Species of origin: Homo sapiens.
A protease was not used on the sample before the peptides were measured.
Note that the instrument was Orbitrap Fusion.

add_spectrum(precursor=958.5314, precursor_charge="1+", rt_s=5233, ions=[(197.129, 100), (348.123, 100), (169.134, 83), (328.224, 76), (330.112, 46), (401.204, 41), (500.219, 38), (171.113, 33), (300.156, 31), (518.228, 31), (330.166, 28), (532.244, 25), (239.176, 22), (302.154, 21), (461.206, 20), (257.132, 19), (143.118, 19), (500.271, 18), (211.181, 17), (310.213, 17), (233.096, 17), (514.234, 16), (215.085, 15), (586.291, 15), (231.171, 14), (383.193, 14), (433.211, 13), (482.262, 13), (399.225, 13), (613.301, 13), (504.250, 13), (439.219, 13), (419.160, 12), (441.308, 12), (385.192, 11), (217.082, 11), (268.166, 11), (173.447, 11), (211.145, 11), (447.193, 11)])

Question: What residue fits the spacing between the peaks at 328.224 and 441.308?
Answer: Gap: 113.084 | Match: leucine or isoleucine (L/I) | Residue mass: 113.084

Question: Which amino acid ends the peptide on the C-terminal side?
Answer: Leucine or isoleucine, symbol L/I.

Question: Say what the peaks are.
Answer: [(231.17, "y(2)"), (328.22, "y(3)"), (441.31, "y(4)"), (171.11, "b(2)"), (302.15, "b(3)"), (518.23, "b(5)"), (310.21, "y(3)-18"), (385.19, "b(4)-18"), (500.22, "b(5)-18"), (613.30, "b(6)-18"), (143.12, "a(2)"), (330.11, "int. MTD-18"), (330.17, "int. TDL"), (348.12, "int. MTD"), (447.19, "int. VMTD"), (461.21, "int. MTDL")]

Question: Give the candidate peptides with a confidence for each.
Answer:
  AVMTDLPVI: secure, 99%